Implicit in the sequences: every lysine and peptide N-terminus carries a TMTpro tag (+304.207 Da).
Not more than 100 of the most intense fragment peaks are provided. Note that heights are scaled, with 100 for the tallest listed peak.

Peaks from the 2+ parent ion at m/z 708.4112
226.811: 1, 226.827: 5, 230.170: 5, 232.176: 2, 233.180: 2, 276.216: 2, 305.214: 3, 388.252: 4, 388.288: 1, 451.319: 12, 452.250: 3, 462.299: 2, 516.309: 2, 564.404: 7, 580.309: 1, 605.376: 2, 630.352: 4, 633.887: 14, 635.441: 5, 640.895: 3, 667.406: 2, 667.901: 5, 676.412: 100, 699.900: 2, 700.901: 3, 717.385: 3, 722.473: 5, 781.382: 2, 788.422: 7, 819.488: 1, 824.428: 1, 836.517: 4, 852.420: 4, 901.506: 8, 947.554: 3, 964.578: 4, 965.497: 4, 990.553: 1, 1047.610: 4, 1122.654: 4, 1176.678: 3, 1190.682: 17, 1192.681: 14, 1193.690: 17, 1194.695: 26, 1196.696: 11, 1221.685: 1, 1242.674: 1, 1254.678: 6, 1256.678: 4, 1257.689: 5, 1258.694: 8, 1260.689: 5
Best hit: M(ox)QNSALK
Confidence: 99%
Close rivals: none
Chemical formula: C48[13C]14H108N12[15N]4O18S
Mass error: -1.5 ppm
Intensity explained: 51%
Backbone bonds with an ion: 6 of 6
Assignments:
  451.32 y1 +K
  564.40 y2 +L
  635.44 y3 +A
  722.47 y4 +S
  836.52 y5 +N
  964.58 y6 +Q
  452.25 b1 +M(ox)
  580.31 b2 +Q
  781.38 b4 +NS
  852.42 b5 +A
  965.50 b6 +L
  819.49 y5-NH3
  947.55 y6-NH3
  516.31 b2-CH4SO
  630.35 b3-CH4SO
  717.39 b4-CH4SO
  788.42 b5-CH4SO
  901.51 b6-CH4SO
  824.43 a5
  676.41 precursor-CH4SO²⁺
  699.90 precursor-NH3²⁺
  305.21 intact tag

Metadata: Proteins were subjected to digestion with trypsin. Spectra were acquired on Orbitrap Fusion Lumos.